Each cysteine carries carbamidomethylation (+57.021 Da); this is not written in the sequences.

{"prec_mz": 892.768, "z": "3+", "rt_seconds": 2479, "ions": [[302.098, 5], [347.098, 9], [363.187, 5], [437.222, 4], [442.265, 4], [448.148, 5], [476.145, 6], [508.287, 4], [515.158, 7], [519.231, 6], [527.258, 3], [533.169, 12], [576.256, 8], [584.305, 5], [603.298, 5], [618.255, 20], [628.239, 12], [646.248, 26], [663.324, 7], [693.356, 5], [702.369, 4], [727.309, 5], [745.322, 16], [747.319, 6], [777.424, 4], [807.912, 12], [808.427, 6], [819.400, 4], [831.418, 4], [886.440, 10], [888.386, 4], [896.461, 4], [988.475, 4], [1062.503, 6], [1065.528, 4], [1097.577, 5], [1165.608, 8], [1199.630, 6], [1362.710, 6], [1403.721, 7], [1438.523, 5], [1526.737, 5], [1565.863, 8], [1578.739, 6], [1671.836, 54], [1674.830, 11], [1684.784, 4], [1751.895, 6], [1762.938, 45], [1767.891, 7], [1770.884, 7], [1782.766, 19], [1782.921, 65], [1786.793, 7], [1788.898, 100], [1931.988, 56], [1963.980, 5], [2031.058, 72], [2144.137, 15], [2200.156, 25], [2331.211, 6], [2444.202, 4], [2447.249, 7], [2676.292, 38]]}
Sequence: CADEGIVFIGPNPGAISAMGDKIESK - 90%
Chemical formula: C115H186N30O39S2; Share of listed intensity explained: 49%; Backbone bonds with an ion: 10 of 25; Species: Caulobacter vibrioides; Measured neutral mass: 2675.282 Da; Order taken from the database: C1-D3, F8-I9, P11-N12, P13-I16, S17-I23, E24-K26
Annotation: 302.098 (internal-DEG) | 347.098 (b3) | 363.187 (y3) | 448.148 (a4) | 476.145 (b4) | 515.158 (b5-H2O) | 533.169 (b5) | 618.255 (a6) | 628.239 (b6-H2O) | 646.248 (b6) | 693.356 (y14-H2O++) | 702.369 (y14++) | 727.309 (b7-H2O) | 745.322 (b7) | 807.912 (y16++) | 1062.503 (b10) | 1065.528 (y10) | 1165.608 (y23++) | 1403.721 (y14) | 1671.836 (y17) | 1767.891 (y18-NH3) | 1931.988 (y19) | 2031.058 (y20) | 2144.137 (y21) | 2676.292 (precursor)

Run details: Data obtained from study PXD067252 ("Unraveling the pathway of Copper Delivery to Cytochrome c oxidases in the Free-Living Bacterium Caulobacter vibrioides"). Source species: Caulobacter vibrioides NA1000. Recorded for this sample: strain: NA1000; material: whole cells. Digestion enzyme: trypsin. Measured on timsTOF Pro.